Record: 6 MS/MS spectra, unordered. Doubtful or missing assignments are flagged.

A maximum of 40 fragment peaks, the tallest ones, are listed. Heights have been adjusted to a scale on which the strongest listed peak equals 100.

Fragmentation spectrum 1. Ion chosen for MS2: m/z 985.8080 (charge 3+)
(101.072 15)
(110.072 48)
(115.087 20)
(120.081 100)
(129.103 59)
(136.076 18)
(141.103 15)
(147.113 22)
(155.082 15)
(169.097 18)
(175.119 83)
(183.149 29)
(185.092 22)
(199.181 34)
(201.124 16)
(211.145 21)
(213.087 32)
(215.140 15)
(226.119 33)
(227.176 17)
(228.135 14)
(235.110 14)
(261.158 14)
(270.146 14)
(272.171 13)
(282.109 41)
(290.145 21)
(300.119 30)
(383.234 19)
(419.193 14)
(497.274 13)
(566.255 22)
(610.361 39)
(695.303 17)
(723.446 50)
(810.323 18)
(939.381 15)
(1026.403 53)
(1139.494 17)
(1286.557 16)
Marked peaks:
F immonium 120.081
y1 175.119
y8 1026.403
b7 723.446
int(SPD-H2O) 282.109
b6 610.361
int(PD) 213.087
int(SPD) 300.119
a2 183.149
y4 566.255
int(SP) 185.092
y2 290.145
b2 211.145
b4 383.234
y6 810.323
y5 695.303
y9 1139.494
int(IS) 201.124
y10 1286.557
int(IT) 215.140
y7 939.381
y3 419.193
int(PTA) 270.146
int(IN) 228.135
int(SF) 235.110
int(PTAIN) 497.274
Matches:
1. IPTAINIPITTSPDSFFISEDEFEDR with an M+1 precursor (90%)
Matched intensity: 68%; From protein: Rhodanese domain-containing protein (NCU05279, Q7S8K6)

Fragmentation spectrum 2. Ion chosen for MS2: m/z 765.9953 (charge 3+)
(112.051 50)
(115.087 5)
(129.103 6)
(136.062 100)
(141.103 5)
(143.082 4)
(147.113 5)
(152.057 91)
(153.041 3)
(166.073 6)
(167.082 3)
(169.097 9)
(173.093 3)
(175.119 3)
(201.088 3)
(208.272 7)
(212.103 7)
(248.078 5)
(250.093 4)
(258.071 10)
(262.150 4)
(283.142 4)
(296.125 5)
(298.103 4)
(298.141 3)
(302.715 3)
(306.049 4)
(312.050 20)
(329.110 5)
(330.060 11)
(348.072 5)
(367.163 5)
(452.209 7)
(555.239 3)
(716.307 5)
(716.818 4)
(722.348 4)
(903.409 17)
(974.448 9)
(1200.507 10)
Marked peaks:
y8 903.409
y9 974.448
y8++ 452.209
b3-H2O 212.103
y1-H2O 129.103
y1 147.113
a2 115.087
b2 143.082
b4-H2O 283.142
Matches:
1. AASASETAAPAPS(+79.97)EAPAEQESDK with an M+1 precursor (35%)
2. AAS(+79.97)ASETAAPAPSEAPAEQESDK with an M+1 precursor (10%)
3. AASASET(+79.97)AAPAPSEAPAEQESDK with an M+1 precursor (5%)
4. AASAS(+79.97)ETAAPAPSEAPAEQESDK with an M+1 precursor (5%)
Positional isomers that this scan does not fully resolve.

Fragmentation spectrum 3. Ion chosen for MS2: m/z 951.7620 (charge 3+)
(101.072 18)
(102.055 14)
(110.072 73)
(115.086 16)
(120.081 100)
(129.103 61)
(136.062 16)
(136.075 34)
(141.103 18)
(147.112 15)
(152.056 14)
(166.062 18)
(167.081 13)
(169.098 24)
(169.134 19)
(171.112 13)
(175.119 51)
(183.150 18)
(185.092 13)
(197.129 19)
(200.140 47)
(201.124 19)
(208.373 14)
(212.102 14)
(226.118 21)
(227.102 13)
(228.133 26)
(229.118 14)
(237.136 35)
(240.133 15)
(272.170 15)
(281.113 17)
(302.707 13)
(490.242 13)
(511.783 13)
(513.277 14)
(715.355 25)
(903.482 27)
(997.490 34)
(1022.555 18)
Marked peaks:
H immonium 110.072
y1 175.119
y10 997.490
y6 715.355
int(PGA) 226.118
a2 201.124
Q immonium 101.072
b2 229.118
int(GPG) 212.102
E immonium 102.055
y4 490.242
Matches:
1. N(+0.98)ISDT(+79.97)QLAHAASAHELDGPGAPQPSMR with an M+1 precursor (35%)
2. NISDTQLAHAAS(+79.97)AHELDGPGAPQPSMR with an M+2 precursor (5%)
3. NIS(+79.97)DTQLAHAASAHELDGPGAPQPSMR with an M+2 precursor (5%)

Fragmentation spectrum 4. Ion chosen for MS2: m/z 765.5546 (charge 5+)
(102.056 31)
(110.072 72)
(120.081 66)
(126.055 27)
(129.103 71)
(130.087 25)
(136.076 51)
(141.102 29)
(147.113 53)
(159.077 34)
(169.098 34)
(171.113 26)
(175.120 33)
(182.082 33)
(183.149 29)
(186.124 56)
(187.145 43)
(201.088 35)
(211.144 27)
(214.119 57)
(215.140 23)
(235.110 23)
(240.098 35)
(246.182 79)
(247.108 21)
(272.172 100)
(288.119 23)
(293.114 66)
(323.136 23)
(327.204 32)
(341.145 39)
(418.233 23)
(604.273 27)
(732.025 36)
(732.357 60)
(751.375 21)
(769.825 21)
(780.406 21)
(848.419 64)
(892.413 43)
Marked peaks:
y2 246.182
H immonium 110.072
y1-H2O 129.103
F immonium 120.081
y8 848.419
int(AAA) 214.119
y1 147.113
Y immonium 136.076
y17++ 892.413
b3-NH3 341.145
b2-NH3 240.098
int(IAAA) 327.204
E immonium 102.056
y1-NH3 130.087
y4 418.233
Matches:
1. QQTIAAAEYQRPHSPS(+79.97)PPPPDTETTGHPAFDGDVK with an M+1 precursor (20%)
2. QQTIAAAEY(+79.97)QRPHSPSPPPPDTETTGHPAFDGDVK with an M+1 precursor (20%)
3. QQTIAAAEYQRPHS(+79.97)PSPPPPDTETTGHPAFDGDVK with an M+1 precursor (15%)
Positional isomers that this scan does not fully resolve.

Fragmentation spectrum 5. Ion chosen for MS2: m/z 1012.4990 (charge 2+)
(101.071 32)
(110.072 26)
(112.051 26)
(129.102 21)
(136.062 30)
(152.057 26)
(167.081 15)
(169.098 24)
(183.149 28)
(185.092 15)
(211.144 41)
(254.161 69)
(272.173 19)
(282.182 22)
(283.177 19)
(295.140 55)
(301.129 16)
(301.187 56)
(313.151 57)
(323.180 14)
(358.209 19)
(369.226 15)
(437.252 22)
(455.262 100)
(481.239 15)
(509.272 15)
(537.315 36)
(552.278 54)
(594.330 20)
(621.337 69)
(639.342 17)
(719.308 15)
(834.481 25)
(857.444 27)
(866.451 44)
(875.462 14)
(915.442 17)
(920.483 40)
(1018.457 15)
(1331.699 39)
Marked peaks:
y5 455.262
y7-H3PO4 621.337
int(PSQ) 313.151
y3 301.187
int(PSQ-H2O) 295.140
b2 211.144
y10-H3PO4 920.483
y14-H3PO4 1331.699
Q immonium 101.071
a2 183.149
b3 282.182
y1-H2O 129.102
b6 594.330
y3-H2O 283.177
y4 358.209
y7 719.308
int(PSQPV) 509.272
y10 1018.457
int(PAPSQ) 481.239
Matches:
1. LPAPSQPVSQPTTPS(+79.97)PGPGK with an M+1 precursor (85%)
Matched intensity: 55%; From protein: non-specific serine/threonine protein kinase (stk-38, Q7SBC1)

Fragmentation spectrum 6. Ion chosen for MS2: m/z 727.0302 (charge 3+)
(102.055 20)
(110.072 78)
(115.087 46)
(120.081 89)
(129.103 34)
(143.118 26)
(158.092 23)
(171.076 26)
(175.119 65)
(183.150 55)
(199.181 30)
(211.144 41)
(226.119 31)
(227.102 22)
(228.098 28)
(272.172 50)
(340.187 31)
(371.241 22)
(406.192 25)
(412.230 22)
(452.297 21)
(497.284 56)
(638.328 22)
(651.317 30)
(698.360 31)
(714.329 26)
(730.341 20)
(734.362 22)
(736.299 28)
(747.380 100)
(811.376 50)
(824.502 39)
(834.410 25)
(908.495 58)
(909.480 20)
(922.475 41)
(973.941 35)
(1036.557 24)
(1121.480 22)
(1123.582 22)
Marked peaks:
y7-CH4SO 747.380
F immonium 120.081
y1 175.119
y7 811.376
b8 922.475
b8-H3PO4 824.502
b5 651.317
y6 714.329
y8-CH4SO 834.410
y7++ 406.192
y1-NH3 158.092
b6-H2O 734.362
b4-H3PO4 452.297
Matches:
1. RLS(+79.97)ITTLGLSGTSPSASFM(+15.99)R with an M+1 precursor (70%)

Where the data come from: The sample was prepared from Neurospora crassa. The digest was prepared with trypsin. The data come from Q Exactive.